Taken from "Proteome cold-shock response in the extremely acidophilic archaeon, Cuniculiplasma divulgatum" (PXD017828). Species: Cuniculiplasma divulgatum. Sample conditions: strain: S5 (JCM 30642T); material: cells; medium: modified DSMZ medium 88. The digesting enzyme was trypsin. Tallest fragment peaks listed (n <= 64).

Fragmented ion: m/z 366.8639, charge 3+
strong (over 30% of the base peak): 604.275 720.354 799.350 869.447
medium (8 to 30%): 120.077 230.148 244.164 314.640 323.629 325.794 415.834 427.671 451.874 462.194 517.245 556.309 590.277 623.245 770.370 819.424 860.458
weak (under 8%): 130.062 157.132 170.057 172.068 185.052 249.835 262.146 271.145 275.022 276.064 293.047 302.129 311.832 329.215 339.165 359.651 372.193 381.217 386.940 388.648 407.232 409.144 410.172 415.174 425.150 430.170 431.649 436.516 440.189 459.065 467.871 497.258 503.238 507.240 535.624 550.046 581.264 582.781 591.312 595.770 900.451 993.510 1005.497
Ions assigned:
y7	869.447
y6	770.370
y2	244.164
b2	230.148
y3	407.232
b3	329.215
Top candidate: TKVESFYPK, probability 0.90
Modified residues: none | Chemical formula: C52H79N11O15 | Theoretical neutral mass: 1097.5757 Da | Precursor mass error: -5.3 ppm | Protein's organism: Cuniculiplasma divulgatum | Neutral mass: 1097.570 Da